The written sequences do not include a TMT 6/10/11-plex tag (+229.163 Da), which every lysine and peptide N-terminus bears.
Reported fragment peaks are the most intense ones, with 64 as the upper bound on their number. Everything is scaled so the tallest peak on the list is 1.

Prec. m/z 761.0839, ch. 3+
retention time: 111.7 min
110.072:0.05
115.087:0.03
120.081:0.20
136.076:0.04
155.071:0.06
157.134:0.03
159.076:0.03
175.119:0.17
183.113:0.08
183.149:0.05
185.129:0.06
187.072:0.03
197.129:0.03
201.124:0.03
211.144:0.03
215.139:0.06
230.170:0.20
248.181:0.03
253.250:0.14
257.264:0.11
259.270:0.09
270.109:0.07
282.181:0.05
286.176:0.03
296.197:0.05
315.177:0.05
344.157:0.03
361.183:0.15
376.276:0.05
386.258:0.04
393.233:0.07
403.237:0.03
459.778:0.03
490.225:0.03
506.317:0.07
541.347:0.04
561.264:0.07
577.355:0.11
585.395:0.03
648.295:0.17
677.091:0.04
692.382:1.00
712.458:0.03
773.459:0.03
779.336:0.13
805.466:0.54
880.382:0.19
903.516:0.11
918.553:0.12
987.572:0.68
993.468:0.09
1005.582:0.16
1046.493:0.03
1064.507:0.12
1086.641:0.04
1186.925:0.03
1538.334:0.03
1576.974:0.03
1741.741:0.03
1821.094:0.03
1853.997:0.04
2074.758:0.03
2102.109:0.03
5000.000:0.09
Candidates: {"YLADILSVLALTMSAEGER": "high, 99%"}
Mods: only the fixed ones; Elemental formula: C98[13C]4H170N23[15N]O32S; Theoretical neutral mass: 2280.2238 Da; Intensity explained: 72%; Bonds covered: 16 of 18; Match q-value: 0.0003; Observed mass: 2280.230 Da; Stretches of unproven order: V8-L9, G17-E18
What each peak is: {"Y immonium": 136.076, "internal LA-CO": 157.134, "internal SA": 159.076, "y1": 175.119, "internal LS-H2O": 183.113, "internal LA": 185.129, "internal AD": 187.072, "internal LT-H2O": 197.129, "internal LS": 201.124, "internal LT": 215.139, "whole tag": 230.170, "internal ALT": 286.176, "y3-NH3": 344.157, "y3": 361.183, "b1": 393.233, "y4": 490.225, "b2": 506.317, "y5": 561.264, "b3": 577.355, "y6": 648.295, "b4": 692.382, "y7": 779.336, "b5": 805.466, "y8": 880.382, "b6": 918.553, "b7-H2O": 987.572, "y9": 993.468, "b7": 1005.582, "y10-H2O": 1046.493, "y10": 1064.507, "b8-H2O": 1086.641}

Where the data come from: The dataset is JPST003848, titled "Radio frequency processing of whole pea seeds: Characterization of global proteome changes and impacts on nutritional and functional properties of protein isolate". Sample: Lathyrus oleraceus subsp. oleraceus. Sample details: material: seed protein isolate. Proteolysis: trypsin. Acquisition instrument: Q Exactive.